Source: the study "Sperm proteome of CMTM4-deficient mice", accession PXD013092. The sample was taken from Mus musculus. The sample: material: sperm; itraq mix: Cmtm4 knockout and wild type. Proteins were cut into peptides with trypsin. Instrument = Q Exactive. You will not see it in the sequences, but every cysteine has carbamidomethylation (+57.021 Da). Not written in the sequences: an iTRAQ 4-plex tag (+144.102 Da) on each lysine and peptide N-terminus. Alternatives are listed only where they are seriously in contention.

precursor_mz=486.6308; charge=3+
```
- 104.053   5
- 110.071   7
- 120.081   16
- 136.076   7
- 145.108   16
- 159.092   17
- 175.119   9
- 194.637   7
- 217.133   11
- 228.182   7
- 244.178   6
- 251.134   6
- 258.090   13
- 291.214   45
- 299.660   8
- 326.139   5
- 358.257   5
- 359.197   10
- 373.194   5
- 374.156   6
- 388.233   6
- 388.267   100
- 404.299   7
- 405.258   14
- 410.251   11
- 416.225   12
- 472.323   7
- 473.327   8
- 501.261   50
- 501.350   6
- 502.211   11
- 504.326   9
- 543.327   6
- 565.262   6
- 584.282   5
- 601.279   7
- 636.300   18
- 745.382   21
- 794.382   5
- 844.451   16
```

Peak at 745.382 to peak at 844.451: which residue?
The spacing of 99.069 matches valine (V), whose residue mass is 99.068.

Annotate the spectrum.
[(291.214, "y1 +K"), (388.267, "y2 +P"), (194.637, "y2^2"), (501.350, "y3 +I"), (244.178, "b1 +V"), (501.261, "b3 +PC"), (745.382, "b5 +PF"), (844.451, "b6 +V"), (258.090, "PC internal"), (502.211, "PCPF internal"), (601.279, "PCPFV internal"), (120.081, "imm. F"), (145.108, "whole tag")]

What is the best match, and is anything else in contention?
VPCPFVLIPK
Match confidence: 99%
Competing matches: n/a

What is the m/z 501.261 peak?
mz=501.261; ion=b3; description=the first 3 residues (VPC), charge 1+

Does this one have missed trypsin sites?
None.